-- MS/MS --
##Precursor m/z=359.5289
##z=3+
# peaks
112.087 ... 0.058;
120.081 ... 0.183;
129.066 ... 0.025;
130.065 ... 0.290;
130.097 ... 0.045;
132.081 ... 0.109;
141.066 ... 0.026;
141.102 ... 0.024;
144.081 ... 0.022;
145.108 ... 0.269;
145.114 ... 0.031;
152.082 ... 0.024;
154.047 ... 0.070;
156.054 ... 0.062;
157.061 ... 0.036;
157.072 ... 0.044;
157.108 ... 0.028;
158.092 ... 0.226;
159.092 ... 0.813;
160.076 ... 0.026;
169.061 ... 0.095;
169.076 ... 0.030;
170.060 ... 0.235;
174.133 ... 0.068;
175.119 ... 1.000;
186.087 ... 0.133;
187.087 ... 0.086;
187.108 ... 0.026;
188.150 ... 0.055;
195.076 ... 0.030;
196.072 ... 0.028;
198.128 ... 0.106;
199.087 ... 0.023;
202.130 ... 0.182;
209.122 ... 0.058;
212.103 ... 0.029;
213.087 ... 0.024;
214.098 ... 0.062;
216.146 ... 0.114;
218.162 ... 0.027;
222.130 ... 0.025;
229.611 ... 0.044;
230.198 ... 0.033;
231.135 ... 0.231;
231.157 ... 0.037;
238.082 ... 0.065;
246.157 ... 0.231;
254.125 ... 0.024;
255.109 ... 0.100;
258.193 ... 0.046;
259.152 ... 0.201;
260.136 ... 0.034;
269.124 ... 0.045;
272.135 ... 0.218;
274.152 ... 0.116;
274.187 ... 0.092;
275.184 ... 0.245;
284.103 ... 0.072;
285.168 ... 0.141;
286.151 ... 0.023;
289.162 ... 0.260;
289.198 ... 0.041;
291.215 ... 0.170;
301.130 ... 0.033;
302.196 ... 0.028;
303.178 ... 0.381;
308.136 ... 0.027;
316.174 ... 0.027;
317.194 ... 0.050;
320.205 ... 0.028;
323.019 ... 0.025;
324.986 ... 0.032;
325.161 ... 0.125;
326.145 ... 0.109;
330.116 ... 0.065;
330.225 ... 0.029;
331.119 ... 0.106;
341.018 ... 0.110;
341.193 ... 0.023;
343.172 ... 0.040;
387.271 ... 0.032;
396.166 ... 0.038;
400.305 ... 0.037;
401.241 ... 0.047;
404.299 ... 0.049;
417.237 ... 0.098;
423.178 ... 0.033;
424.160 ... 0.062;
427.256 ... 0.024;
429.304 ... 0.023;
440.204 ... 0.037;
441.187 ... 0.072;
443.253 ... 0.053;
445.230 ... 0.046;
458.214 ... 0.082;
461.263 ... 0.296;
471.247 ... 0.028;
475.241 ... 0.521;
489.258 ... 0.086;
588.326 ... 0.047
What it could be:
  (+144.10)-GTWIWNR (near certain, 98%)
Formula: C48[13C]3H73N14[15N]O11; Precursor error: -3.4 ppm; Matched intensity: 49%; Bonds covered: 6 of 6; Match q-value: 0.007; Protein: Flavin-containing monooxygenase (Gm4846, B2RWH8); Location: 218-224; Organism: Mus musculus; Order taken from the database: none
Fragment annotation: 112.087 Imm-R-NH3 | 145.108 tag ion | 157.108 y1-H2O | 158.092 y1-NH3 | 159.092 Imm-W | 175.119 y1 | 202.130 b1 | 229.611 y3-NH3^2 | 272.135 y2-NH3 | 275.184 a2 | 285.168 b2-H2O | 286.151 y4-NH3^2 | 289.162 y2 | 301.130 int. WN | 303.178 b2 | 458.214 y3-NH3 | 461.263 a3 | 471.247 b3-H2O | 475.241 y3 | 489.258 b3 | 588.326 y4

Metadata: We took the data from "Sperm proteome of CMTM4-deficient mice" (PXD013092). Material from Mus musculus was analysed. Sample conditions: material: sperm; itraq mix: Cmtm4 knockout and wild type. The digestion used trypsin. Spectra from Q Exactive.